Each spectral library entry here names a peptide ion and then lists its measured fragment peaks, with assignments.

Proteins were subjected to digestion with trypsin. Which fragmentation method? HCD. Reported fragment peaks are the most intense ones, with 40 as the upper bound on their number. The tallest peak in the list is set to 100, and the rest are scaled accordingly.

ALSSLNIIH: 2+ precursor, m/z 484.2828
110.07 12 immonium H
120.08 7
136.08 2
147.08 2 internal SS-CO
156.08 46 y1
157.13 100 a2
173.13 6 internal LS-CO
175.07 3 internal SS
185.13 27 b2
200.14 6 internal LN-CO
201.12 3 internal LS
227.28 7
228.13 12 internal LN
251.15 3 y2-H2O
269.16 25 y2
270.15 7 internal LSS-H2O
272.16 3 b3
288.16 3 internal LSS
315.17 5 internal SLN
341.22 8 internal LNI
374.21 2
382.25 5 y3
400.26 2
402.20 19 internal SSLN
428.25 5 internal SLNI
470.26 5
479.26 2 y4-NH3
480.25 2
487.29 6
496.29 10 y4
497.27 6
498.26 8
515.28 17
583.35 2
609.37 5 y5
628.37 3
696.40 7 y6
747.41 2
765.43 2 y7-H2O
783.44 19 y7
Reliability: 99%

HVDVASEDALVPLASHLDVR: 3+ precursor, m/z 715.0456
102.05 6 immonium E
110.07 25 immonium H
120.08 54
129.10 6
136.08 7
175.12 12 y1
183.15 11 internal PL-CO
201.12 11
202.08 7
209.10 12
209.14 11 a2
211.14 7 internal PL
227.27 7
237.14 8 b2
249.12 32
274.19 42 y2
277.12 16
390.21 7 y7-H2O 2+
461.25 13
504.29 17 y9 2+
522.27 12 b5
589.30 9
690.35 14
726.39 10 y6
734.38 11
738.34 6 b7
787.37 7
797.43 21 y7
804.40 25
845.48 8
853.37 26 b8
910.51 9 y8
924.41 51 b9
951.46 15
1007.56 100 y9
1037.49 27 b10
1065.51 7
1106.63 8 y10
1136.55 10 b11
1152.54 25
Reliability: 99%

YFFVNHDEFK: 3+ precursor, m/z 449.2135
104.05 4
110.07 11 immonium H
119.05 7
120.08 100 immonium F
129.10 12 y1-H2O
130.09 10 y1-NH3
136.08 99 immonium Y
147.11 12 y1
171.15 6
173.13 3
175.12 4
187.11 13
219.15 14
227.28 4
233.17 7
252.11 3 internal NH
253.09 3 internal HD
267.15 13 internal FF-CO
283.14 15 a2
294.18 9 y2
295.14 5 internal FF
341.18 6
351.20 3
367.14 4 internal NHD
386.67 3 y6-NH3 2+
395.18 4 y6 2+
436.26 3
444.71 3 y7 2+
496.18 4 internal NHDE
518.25 3 y8 2+
538.25 5 y4
595.25 4
635.32 4
636.33 9
675.31 5 y5
742.32 5
772.32 3 y6-NH3
783.40 6
789.35 11 y6
888.42 6 y7
Reliability: 99%

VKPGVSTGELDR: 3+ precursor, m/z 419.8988
102.06 7 immonium E
116.07 4
127.09 4 internal PG-CO
129.10 100
141.07 3 internal TG-H2O
155.08 36 internal PG
159.08 6 internal TG
161.09 4
172.11 7
175.12 27 y1
183.15 3
187.07 4 internal GE
226.16 8 internal KP
227.16 4
227.27 3
228.17 7 b2
254.15 15 internal PGV
265.19 4
273.12 5 y2-NH3
290.15 11 y2
311.17 3
323.17 7
341.18 6 internal PGVS
371.18 3
382.25 5 b4
386.20 4 y3-NH3
403.23 29 y3
410.24 7
469.28 4
497.27 3
514.26 4 y4-H2O
532.27 11 y4
589.29 47 y5
690.34 15 y6
741.35 18
777.37 16 y7
876.44 4 y8
897.45 4
933.46 11 y9
1030.52 3 y10
Reliability: 99%

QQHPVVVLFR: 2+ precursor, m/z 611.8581
101.07 10 a1
110.07 47 immonium H
120.08 53 immonium F
129.07 8
129.10 6
147.11 7
169.13 6 internal PV-CO
175.12 9 y1
196.14 15
197.13 22 internal PV
214.16 24
216.10 6
219.15 8
224.14 10
239.11 17 b2-H2O
240.10 5 b2-NH3
242.15 8
258.14 5
296.20 5 internal PVV
349.16 6
376.17 9 b3-H2O
377.16 10 b3-NH3
386.20 5
394.18 8 b3
404.21 5
474.79 13
483.80 7 y8 2+
534.34 5 y4
602.34 10
602.85 14 p-H2O 2+
633.41 10 y5
732.39 6
732.48 8 y6
733.39 14
829.53 100 y7
832.46 7
833.46 9
966.59 24 y8
979.53 6
980.53 18
Reliability: 99%